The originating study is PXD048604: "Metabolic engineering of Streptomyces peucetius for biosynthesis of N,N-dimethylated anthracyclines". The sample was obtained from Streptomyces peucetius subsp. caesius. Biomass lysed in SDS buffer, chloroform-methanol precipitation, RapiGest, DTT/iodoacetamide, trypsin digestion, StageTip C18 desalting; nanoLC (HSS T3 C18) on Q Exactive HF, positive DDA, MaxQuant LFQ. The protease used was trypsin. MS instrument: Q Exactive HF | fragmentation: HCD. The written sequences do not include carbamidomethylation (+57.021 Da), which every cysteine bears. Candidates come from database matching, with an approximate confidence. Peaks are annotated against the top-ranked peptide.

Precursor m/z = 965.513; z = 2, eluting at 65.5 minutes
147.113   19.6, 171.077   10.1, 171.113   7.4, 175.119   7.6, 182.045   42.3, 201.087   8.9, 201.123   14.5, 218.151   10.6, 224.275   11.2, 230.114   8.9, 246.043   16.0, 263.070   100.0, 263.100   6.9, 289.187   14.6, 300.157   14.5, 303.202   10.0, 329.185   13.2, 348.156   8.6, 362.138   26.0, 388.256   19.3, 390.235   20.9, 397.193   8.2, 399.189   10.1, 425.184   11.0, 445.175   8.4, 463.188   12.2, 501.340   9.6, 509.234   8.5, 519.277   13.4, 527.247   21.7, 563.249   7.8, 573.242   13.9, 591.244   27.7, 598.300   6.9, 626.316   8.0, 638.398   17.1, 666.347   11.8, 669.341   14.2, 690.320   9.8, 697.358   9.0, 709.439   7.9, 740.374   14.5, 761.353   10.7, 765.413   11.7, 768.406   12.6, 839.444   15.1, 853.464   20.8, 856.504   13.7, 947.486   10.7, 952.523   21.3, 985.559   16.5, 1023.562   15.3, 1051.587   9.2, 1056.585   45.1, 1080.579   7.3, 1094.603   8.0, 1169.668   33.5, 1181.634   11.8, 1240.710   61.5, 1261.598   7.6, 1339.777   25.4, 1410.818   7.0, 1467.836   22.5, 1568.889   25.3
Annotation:
- y1+, 147.113
- y2+, 218.151
- y3+, 289.187
- y4+, 388.256
- y5+, 501.340
- y6+, 638.398
- y7+, 709.439
- y8+, 856.504
- y9+, 985.559
- y10+, 1056.585
- y11+, 1169.668
- y12+, 1240.710
- y13+, 1339.777
- y14+, 1410.818
- y15+, 1467.836
- y16+, 1568.889
- b2+, 263.070
- b3+, 362.138
- b4+, 463.188
- b6+, 591.244
- b7+, 690.320
- b8+, 761.353
- y2-NH3+, 201.123
- b4-CH4SO+, 399.189
- b4-H2O+, 445.175
- b6-CH4SO+, 527.247
- b6-H2O+, 573.242
- b7-CH4SO+, 626.316
- b8-CH4SO+, 697.358
- a6+, 563.249
- int AV, 171.113
- int AE, 201.087
- int TGA, 230.114
- int VTGA, 329.185
- int AEF, 348.156
Putative peptide: DM[Oxidation]VTGAVALAEFAHIVAAK
Reliability: 0.99
Modifications: oxidation on M2
Molecular formula: C86H140N22O26S
Calculated mass: 1929.0030 Da
Matched intensity: 64%
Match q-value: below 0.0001
Protein: Fructose-bisphosphate aldolase (fbaA, A0ABY6I8X1)
Position in protein: 67-85
Taxon: Streptomyces peucetius
Measured neutral mass: 1929.011 Da